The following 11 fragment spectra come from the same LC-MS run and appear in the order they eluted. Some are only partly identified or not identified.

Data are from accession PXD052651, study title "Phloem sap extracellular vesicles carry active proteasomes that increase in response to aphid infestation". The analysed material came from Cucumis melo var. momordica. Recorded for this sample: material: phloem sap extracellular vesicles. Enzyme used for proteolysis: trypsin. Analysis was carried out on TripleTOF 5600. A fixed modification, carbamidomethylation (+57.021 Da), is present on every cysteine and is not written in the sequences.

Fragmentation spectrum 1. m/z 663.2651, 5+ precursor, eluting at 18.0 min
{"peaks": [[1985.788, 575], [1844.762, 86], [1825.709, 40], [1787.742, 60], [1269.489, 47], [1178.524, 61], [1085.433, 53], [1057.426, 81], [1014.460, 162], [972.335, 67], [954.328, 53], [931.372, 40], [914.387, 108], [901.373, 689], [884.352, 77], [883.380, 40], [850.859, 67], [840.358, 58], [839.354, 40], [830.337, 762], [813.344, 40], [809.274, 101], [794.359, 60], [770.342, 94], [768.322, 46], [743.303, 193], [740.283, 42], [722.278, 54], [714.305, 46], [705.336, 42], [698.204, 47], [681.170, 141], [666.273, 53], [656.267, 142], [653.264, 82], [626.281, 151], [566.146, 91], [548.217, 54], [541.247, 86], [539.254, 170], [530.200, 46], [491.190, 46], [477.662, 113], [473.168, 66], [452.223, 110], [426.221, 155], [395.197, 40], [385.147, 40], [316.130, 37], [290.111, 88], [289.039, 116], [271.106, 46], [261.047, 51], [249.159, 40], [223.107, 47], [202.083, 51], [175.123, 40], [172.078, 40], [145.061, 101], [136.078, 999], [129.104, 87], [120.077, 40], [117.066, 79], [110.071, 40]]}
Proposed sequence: GSYGSGGSSYGSGGGSYGSGGGGGGHGSYGSGSSSGGYR
Reliability: 90%
Error: -3.5 ppm
Bonds covered: 12 of 38
From protein: Keratin, type II cytoskeletal 1 (KRT1, P04264)
Order not fixed by the main ion series: G1-S2, Y3-S8, Y10-Y17, G20-Y29, G30-S31, G32-S33, G37-R39
Fragment ions:
ion	m/z
imm(H)	110.071
a2	117.066
imm(Y)	136.078
b2	145.061
int GSG	202.083
b3-18	290.111
y3	395.197
y4	452.223
b6-18	491.190
y5	539.254
b7-18	548.217
y6	626.281
b8	653.264
b9-18	722.278
b9	740.283
y8	770.342
y19-18(2+)	813.344
y9-18	839.354
y9-17	840.358
y20(2+)	850.859
y10	914.387
y21	1787.742
y22	1844.762

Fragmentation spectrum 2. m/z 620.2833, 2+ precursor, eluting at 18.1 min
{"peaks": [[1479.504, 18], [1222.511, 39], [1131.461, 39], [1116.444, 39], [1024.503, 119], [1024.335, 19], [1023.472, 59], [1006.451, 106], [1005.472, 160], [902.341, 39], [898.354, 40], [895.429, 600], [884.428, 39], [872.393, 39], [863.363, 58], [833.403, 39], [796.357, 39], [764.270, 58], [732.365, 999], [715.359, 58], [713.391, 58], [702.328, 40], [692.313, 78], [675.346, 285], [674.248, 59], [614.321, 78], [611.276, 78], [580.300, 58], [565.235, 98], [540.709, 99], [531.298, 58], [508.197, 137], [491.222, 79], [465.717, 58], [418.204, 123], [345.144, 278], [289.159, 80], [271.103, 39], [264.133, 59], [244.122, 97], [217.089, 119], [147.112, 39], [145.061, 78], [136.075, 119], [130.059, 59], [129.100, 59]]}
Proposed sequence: TDQYGGSLENR
Reliability: 75%
Next best: TDQYGGSIENR - 25%
These differ only by I and L, which have the same mass.
Fragment ions, assuming the first:
ion	m/z
imm(Y)	136.075
int GS	145.061
y2	289.159
b3	345.144
y3	418.204
b4	508.197
y4	531.298
b5	565.235
precursor-18(2+)	611.276
y6	675.346
y7	732.365
y8	895.429
y9-18	1005.472
y9-17	1006.451
y9	1023.472

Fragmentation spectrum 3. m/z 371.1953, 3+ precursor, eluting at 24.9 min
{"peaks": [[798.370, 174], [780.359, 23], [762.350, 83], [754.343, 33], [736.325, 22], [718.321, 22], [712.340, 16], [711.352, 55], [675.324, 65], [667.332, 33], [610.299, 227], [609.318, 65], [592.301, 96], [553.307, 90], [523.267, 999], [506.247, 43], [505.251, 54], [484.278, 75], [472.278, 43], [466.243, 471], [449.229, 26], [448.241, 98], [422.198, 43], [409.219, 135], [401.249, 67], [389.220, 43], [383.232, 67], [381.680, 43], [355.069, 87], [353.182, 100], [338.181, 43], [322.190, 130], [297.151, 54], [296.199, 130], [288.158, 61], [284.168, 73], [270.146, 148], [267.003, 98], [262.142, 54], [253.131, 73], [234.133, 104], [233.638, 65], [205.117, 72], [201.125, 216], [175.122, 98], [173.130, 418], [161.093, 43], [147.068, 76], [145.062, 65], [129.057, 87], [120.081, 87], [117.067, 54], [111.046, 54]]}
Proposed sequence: ISISTSGGSFR
Reliability: 99%
Error: -2.6 ppm
Bonds covered: 9 of 10
From protein: Keratin, type II cytoskeletal 5 (KRT5, P13647)
Order not fixed by the main ion series: I1-S2
Fragment ions:
ion	m/z
int SG-28	117.067
imm(F)	120.081
int SG	145.062
a2	173.130
y1	175.122
b2	201.125
y3(2+)	205.117
y5-18(2+)	253.131
y5(2+)	262.142
int SIS-18	270.146
int SIS	288.158
b3-18	296.199
y2	322.190
b4-18	383.232
b4	401.249
y3	409.219
y4-18	448.241
y4	466.243
b5-18	484.278
y5-18	505.251
y5-17	506.247
y5	523.267
y6	610.299
y7	711.352
y8-18	780.359
y8	798.370

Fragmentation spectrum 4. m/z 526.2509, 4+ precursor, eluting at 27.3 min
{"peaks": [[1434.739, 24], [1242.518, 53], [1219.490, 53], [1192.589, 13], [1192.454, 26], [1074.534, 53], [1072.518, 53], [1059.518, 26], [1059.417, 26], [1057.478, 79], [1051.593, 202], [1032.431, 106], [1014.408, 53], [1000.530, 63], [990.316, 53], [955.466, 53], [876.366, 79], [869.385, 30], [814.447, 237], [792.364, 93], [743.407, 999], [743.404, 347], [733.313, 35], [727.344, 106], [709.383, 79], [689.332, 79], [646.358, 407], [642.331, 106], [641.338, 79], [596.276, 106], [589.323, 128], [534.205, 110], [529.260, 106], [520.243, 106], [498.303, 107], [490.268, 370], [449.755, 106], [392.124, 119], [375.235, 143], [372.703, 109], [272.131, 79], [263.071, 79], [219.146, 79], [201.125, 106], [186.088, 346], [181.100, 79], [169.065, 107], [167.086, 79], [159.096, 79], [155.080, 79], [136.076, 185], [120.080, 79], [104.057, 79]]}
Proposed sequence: GQVGGDVNVEM[Oxidation]DAAPGVDLSR
Reliability: 90%
Error: -0.0 ppm
Bonds covered: 10 of 20
From protein: Keratin, type I cytoskeletal 14 (KRT14, P02533)
Order not fixed by the main ion series: G1-Q2, V3-N8, V9-E10, D12-A13, L19-R21
Fragment ions:
ion	m/z
imm(M)	104.057
b2-17	169.065
b2	186.088
y3	375.235
y4	490.268
y5	589.323
b7-17	596.276
y6	646.358
b8	727.344
y7	743.404
y8	814.447
b10	955.466
y10	1000.530

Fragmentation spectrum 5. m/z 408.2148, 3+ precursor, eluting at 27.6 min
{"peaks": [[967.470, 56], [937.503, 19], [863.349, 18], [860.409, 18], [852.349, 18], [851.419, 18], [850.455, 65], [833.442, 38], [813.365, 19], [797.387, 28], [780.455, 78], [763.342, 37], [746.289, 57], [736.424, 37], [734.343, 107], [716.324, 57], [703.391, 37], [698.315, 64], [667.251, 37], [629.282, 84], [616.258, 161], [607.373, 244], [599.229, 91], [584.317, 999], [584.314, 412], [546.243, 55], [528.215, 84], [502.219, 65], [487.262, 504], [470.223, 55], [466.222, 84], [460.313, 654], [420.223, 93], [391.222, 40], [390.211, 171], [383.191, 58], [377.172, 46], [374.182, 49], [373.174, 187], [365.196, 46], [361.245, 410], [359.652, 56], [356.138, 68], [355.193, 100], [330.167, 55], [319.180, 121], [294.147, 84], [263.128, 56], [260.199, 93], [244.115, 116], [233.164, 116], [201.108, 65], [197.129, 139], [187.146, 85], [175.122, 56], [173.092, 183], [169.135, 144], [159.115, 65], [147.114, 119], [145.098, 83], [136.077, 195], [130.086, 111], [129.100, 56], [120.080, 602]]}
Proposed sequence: TAAENEFVTLK
Reliability: 99%
Error: -1.3 ppm
Bonds covered: 8 of 10
Order not fixed by the main ion series: T1-A2, A3-E4
Fragment ions:
ion	m/z
imm(F)	120.080
y1-17	130.086
a2	145.098
y1	147.114
b2	173.092
y2	260.199
y3	361.245
b4	373.174
y4	460.313
b6-17	599.229
y5	607.373
b6	616.258
y6	736.424
b7-17	746.289
y7-17	833.442
y7	850.455

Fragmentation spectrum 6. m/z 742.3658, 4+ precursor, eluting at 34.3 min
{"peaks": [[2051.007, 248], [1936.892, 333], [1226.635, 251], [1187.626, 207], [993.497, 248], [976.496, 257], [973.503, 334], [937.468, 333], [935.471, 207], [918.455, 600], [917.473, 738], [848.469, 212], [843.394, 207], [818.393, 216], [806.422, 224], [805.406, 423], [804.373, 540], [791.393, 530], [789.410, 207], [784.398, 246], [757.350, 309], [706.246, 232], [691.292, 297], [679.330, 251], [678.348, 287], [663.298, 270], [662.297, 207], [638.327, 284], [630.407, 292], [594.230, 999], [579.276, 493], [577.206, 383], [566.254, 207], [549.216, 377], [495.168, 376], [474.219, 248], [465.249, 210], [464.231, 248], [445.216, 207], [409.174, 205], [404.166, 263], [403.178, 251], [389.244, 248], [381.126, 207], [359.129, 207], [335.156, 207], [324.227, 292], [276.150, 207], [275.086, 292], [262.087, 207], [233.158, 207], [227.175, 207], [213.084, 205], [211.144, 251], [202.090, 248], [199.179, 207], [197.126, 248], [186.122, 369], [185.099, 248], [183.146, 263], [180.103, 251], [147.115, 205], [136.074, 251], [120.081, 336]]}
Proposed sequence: YGCNVPLLLM[Oxidation]NSFNTHDDTQKIIEK
Reliability: 90%
Error: +0.9 ppm
Bonds covered: 11 of 24
From protein: UTP--glucose-1-phosphate uridylyltransferase (E5676_scaffold451G001650, A0A5D3BPF1)
Order not fixed by the main ion series: Y1-C3, M10-T15, H16-Q20, K21-I22
Fragment ions:
ion	m/z
imm(F)	120.081
imm(Y)	136.074
y1	147.115
y3-18(2+)	186.122
y2	276.150
int PLL	324.227
b3	381.126
y3	389.244
b4	495.168
b5-17	577.206
b5	594.230
y5	630.407
a6	663.298
b6	691.292
b7	804.373
y10	1226.635
y16	1936.892

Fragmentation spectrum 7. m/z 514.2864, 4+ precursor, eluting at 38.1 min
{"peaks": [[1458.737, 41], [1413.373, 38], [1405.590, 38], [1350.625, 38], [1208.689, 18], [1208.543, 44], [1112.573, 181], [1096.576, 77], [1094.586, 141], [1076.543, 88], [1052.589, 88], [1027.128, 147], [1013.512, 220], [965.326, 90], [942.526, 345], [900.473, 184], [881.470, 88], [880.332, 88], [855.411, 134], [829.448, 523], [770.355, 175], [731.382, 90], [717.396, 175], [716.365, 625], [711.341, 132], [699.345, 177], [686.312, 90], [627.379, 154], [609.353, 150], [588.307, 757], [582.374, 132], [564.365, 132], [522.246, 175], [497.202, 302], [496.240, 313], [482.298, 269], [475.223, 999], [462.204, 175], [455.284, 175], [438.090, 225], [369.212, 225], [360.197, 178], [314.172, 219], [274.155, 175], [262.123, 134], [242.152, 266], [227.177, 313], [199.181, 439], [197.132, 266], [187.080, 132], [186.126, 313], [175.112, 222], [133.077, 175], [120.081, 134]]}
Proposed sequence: ILTATVDNANVLLQIDNAR
Reliability: 90%
Error: -0.1 ppm
Bonds covered: 8 of 18
From protein: Keratin, type I cytoskeletal 14 (KRT14, P02533)
Order not fixed by the main ion series: T3-N10, N17-R19
Fragment ions:
ion	m/z
a2	199.181
b2	227.177
y3	360.197
y4	475.223
b5-18	482.298
y5	588.307
y6-17	699.345
y6	716.365
y7	829.448
b9-18	881.470
y8	942.526
b10	1013.512
b11-18	1094.586

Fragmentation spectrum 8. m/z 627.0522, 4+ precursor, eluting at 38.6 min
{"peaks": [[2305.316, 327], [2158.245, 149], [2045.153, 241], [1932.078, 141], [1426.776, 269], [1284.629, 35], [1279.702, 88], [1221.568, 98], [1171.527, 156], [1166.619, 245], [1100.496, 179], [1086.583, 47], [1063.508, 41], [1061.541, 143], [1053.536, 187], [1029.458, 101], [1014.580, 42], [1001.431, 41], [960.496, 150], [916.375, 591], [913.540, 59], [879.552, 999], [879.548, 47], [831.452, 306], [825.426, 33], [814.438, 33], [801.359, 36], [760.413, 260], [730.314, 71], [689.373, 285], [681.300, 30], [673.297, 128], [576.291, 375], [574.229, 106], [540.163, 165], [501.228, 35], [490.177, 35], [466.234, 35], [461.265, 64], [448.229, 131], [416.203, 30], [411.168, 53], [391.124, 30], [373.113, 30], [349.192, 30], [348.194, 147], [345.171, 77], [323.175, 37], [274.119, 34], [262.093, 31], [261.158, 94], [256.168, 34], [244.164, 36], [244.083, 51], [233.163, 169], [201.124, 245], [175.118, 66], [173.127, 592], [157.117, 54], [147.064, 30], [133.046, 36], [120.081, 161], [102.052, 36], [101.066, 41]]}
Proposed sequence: DTHGYVGADLAALCTEAALQCIR
Reliability: 99%
Error: +0.4 ppm
Bonds covered: 18 of 22
Order not fixed by the main ion series: D1-G4, C21-I22
Fragment ions:
ion	m/z
y1	175.118
int CTE	391.124
b4	411.168
y3	448.229
b5	574.229
y4	576.291
b6	673.297
y5	689.373
b7	730.314
y6	760.413
b8	801.359
y7-17	814.438
y7	831.452
b9	916.375
y8	960.496
b10	1029.458
y9	1061.541
b11	1100.496
b12	1171.527
y10	1221.568
b13	1284.629

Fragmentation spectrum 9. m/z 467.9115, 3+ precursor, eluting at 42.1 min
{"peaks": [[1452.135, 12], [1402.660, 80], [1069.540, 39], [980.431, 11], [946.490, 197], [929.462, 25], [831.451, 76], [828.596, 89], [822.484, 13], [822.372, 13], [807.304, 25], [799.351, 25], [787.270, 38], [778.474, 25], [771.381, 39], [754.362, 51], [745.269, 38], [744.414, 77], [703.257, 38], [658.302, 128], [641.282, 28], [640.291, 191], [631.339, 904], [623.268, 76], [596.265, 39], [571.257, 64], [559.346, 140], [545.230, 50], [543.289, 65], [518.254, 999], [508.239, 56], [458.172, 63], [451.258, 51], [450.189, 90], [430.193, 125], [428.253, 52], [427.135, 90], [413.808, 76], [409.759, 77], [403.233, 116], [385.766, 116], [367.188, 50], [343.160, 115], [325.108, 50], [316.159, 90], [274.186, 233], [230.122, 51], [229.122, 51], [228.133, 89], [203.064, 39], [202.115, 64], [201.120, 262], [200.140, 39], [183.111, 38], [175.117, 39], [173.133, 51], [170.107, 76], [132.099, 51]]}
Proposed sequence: NLDLDSIIDEVR
Reliability: 99%
Error: -1.5 ppm
Bonds covered: 10 of 11
Order not fixed by the main ion series: N1-L2
Fragment ions:
ion	m/z
y1	175.117
int SI-18	183.111
a2	200.140
int SI	201.120
y3(2+)	202.115
int DS	203.064
b2	228.133
y2	274.186
b3	343.160
y3	403.233
y4	518.254
y5	631.339
b6-18	640.291
b6-17	641.282
b6	658.302
y6	744.414
b7-17	754.362
b7	771.381
y7	831.451
y8-17	929.462
y8	946.490

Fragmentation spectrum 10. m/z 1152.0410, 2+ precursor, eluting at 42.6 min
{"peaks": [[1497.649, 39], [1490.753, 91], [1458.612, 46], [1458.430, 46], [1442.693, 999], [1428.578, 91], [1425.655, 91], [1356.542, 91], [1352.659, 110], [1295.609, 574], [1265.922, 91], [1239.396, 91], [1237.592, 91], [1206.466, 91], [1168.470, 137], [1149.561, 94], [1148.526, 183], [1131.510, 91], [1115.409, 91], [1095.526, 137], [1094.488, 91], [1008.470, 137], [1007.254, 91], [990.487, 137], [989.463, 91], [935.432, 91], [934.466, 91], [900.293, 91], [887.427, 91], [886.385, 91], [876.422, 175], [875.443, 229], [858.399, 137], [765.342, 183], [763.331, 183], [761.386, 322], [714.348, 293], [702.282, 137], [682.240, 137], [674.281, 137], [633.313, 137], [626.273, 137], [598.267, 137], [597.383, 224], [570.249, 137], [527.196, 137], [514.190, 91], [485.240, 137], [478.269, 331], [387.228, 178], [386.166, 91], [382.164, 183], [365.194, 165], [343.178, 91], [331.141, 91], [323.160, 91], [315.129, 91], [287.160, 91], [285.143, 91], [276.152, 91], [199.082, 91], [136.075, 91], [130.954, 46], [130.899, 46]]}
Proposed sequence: AVANETGAFFFCINGPEIMSK
Reliability: 90%
Error: -3.8 ppm
Bonds covered: 8 of 20
Order not fixed by the main ion series: A1-E5, T6-A8, C12-I13, G15-E17, I18-K21
Fragment ions:
ion	m/z
int ANE	315.129
y4	478.269
b5	485.240
b7-17	626.273
b8	714.348
y7	761.386
y8-17	858.399
y8	875.443
b10-18	990.487
b10	1008.470
y10-17	1131.510
y10	1148.526
y11	1295.609
y12-17	1425.655
y12	1442.693

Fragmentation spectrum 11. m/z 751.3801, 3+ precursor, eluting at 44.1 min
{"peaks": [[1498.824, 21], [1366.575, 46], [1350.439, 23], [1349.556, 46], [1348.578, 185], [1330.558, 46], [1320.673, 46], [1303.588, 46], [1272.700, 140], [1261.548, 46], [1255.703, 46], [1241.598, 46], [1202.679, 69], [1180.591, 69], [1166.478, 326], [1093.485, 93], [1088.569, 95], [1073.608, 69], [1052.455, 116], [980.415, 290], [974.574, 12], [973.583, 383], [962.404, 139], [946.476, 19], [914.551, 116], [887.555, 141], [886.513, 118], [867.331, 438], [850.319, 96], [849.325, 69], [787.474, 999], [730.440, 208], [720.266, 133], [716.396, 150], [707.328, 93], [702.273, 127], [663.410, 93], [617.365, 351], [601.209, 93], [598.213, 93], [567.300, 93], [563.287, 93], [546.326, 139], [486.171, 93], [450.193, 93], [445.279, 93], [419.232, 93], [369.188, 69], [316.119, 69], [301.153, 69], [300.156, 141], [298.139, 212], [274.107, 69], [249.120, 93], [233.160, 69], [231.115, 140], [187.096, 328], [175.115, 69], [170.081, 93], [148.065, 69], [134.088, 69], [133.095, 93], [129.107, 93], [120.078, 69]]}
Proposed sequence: SGETEDTFIADLSVGLATGQIK
Reliability: 99%
Error: -1.6 ppm
Bonds covered: 12 of 21
Order not fixed by the main ion series: S1-E3, T4-T7, A10-D11, G19-K22
Fragment ions:
ion	m/z
imm(F)	120.078
int TF	249.120
b3	274.107
int IAD	300.156
y4	445.279
y5	546.326
b6-18	601.209
y6	617.365
b7	720.266
y7	730.440
y8	787.474
b8-18	849.325
b8	867.331
b9-18	962.404
y10	973.583
b9	980.415
b11	1166.478
y13-17	1255.703
b12-18	1261.548
y13	1272.700
b13-18	1348.578
b13	1366.575